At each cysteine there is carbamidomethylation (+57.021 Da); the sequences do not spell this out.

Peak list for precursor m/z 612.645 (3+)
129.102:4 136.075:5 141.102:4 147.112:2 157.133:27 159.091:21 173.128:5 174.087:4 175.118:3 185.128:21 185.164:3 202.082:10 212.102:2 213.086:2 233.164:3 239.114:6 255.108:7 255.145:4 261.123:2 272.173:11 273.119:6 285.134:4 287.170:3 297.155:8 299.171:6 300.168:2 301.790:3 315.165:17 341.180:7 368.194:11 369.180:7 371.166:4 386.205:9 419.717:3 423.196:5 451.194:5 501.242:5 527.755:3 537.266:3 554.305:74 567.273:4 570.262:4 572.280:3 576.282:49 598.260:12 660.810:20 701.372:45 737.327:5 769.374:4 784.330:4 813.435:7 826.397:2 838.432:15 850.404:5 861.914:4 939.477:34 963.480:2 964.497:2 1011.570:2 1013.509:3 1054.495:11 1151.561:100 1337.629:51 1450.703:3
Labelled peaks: 175.118 (y1+); 272.173 (y2+); 554.305 (y5+); 701.372 (y6+); 838.432 (y7+); 419.717 (y7++); 939.477 (y8+); 1054.495 (y9+); 527.755 (y9++); 1151.561 (y10+); 576.282 (y10++); 1337.629 (y11+); 769.374 (y13++); 826.397 (y14++); 861.914 (y15++); 185.128 (b2+); 299.171 (b3+); 386.205 (b4+); 1450.703 (b13+); 255.145 (y2-NH3+); 567.273 (y10-H2O++); 660.810 (y11-NH3++); 368.194 (b4-H2O+); 369.180 (b4-NH3+); 157.133 (a2+); 174.087 (int NS-CO); 202.082 (int NS); 212.102 (int NP); 213.086 (int PD); 239.114 (int TH); 255.108 (int ANS-H2O); 273.119 (int ANS); 285.134 (int HF); 297.155 (int NSL-H2O); 300.168 (int LW); 315.165 (int NSL); 451.194 (int PDTH); 501.242 (int NSLW); 598.260 (int PDTHF); 159.091 (immonium W)
Peptide: IANSLWPDTHFPANPR (99%)
Calculated monoisotopic mass: 1834.9115 Da
Matched intensity: 88%
Protein match: Amidase domain-containing protein (SMACR_06652, A0A8S8ZT50)
Protein positions: 122-137
Taxon: Sordaria macrospora
Order not fixed by the main ion series: P12-A13

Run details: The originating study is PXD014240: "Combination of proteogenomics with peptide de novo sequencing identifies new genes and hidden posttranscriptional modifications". Derived from Sordaria macrospora. The sample: strain: R19027 (wild type); genotype: wild type; genome: PRJNA391581; material: mycelium; time: 7 days; medium: BMM liquid medium; method: trypsin digestion, pH 8. Peptides were generated by digestion with trypsin.